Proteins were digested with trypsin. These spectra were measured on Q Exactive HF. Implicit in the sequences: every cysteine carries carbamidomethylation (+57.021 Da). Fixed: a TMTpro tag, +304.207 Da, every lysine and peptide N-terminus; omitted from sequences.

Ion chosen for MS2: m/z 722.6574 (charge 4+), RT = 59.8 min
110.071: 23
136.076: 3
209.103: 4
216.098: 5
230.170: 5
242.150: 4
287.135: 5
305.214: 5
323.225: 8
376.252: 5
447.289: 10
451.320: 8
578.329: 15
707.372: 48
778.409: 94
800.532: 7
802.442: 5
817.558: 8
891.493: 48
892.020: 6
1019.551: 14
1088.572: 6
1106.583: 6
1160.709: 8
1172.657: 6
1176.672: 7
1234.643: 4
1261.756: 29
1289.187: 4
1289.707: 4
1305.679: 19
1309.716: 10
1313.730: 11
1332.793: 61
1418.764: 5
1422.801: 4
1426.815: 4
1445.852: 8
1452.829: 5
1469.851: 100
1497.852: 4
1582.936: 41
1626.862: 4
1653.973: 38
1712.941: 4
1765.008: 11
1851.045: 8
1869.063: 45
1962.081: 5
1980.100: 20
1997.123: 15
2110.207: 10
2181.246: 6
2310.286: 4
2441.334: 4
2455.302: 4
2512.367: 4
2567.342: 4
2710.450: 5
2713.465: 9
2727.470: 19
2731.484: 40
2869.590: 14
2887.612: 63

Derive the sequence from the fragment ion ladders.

A neutral mass of 2886.600 Da follows from the precursor at m/z 722.6574 with charge 4+.

We read the y series from the C-terminus, starting from water plus a proton (19.018):
y1 451.320: +432.302 = K(+304.21)
y? 817.558: +366.238 = a stretch of undetermined residues
y? 1160.709: +343.151 = a stretch of undetermined residues
y? 1261.756: +101.047 = T
y? 1332.793: +71.037 = A
y? 1469.851: +137.058 = H
y? 1582.936: +113.085 = L/I
y? 1653.973: +71.037 = A
y? 1869.063: +215.090 = possibly N + T, or Q + S
y? 1997.123: +128.060 = Q
y? 2110.207: +113.084 = L/I
y? 2181.246: +71.039 = A
y? 2310.286: +129.040 = E
y? 2441.334: +131.048 = M
y? 2512.367: +71.033 = A
Subtracting the last y ion from MH+: 375.24 = A with the terminal +304.21

b series from the N-terminal end, starting value H+ (1.007):
b1 376.252: +375.245 = A with the terminal +304.21
b2 447.289: +71.037 = A
b3 578.329: +131.040 = M
b4 707.372: +129.043 = E
b5 778.409: +71.037 = A
b6 891.493: +113.084 = L/I
b7 1019.551: +128.058 = Q
b8 1106.583: +87.032 = S
b9 1234.643: +128.060 = Q
b10 1305.679: +71.036 = A
b11 1418.764: +113.085 = L/I
b13 1626.862: +208.098 = possibly A + H

So far the sequence reads AAMEALQSQALHAT[343.151][366.238]K, with masses in place of the unread parts. I and L are not distinguished.

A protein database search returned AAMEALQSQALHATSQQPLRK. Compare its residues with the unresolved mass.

The gap of 343.151 is SQQ, calculated 343.149.
The gap of 366.238 is PLR, calculated 366.238.
The whole peptide comes to 2886.599 Da, against 2886.600 measured.

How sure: very strong, 99%
Peaks accounted for: {"110.071": "imm. H", "209.103": "internal HA", "216.098": "internal QS", "242.150": "internal LQ", "287.135": "internal SQA", "305.214": "intact tag", "376.252": "b1", "447.289": "b2", "451.320": "y1", "578.329": "b3", "707.372": "b4", "778.409": "b5", "800.532": "y4-NH3", "817.558": "y4", "891.493": "b6", "1019.551": "b7", "1088.572": "b8-H2O", "1106.583": "b8", "1160.709": "y7", "1234.643": "b9", "1261.756": "y8", "1305.679": "b10", "1332.793": "y9", "1418.764": "b11", "1452.829": "y10-NH3", "1469.851": "y10", "1582.936": "y11", "1626.862": "b13", "1653.973": "y12", "1765.008": "y13-NH3", "1851.045": "y14-H2O", "1869.063": "y14", "1980.100": "y15-NH3", "1997.123": "y15", "2110.207": "y16", "2181.246": "y17", "2310.286": "y18", "2441.334": "y19", "2512.367": "y20", "2887.612": "p"}